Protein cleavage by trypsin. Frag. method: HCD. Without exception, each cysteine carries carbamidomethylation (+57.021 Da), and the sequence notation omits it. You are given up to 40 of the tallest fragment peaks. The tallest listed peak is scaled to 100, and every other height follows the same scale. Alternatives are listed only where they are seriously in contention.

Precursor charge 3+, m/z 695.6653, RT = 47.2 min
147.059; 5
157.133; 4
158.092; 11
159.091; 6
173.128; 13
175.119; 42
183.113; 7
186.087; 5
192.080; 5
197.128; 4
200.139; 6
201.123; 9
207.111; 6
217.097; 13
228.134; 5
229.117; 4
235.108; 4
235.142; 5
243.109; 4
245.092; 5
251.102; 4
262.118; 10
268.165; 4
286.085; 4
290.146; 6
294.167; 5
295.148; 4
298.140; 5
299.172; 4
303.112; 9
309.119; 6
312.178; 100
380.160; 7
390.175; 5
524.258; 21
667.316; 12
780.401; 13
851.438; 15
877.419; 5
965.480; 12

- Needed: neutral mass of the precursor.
  2083.974 Da = 3 × (m/z − 1.00728).

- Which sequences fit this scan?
  FNQCQLDTINALE[+14.0157]PDHR
Probability correct: 90%

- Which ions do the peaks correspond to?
  y1-17	158.092
y1	175.119
int. NA	186.087
int. IN-28	200.139
int. LD-28	201.123
int. IN	228.134
int. LD	229.117
int. NQ	243.109
b2-17	245.092
b2	262.118
y2-18	294.167
y2-17	295.148
int. INA	299.172
y2	312.178
b3	390.175
y4	524.258
y5	667.316
y6	780.401
y7	851.438
y8	965.480

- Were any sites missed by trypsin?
  No missed sites.

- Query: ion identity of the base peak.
  Identity of m/z 312.178: y2 - the last 2 residues (HR), charge 1+.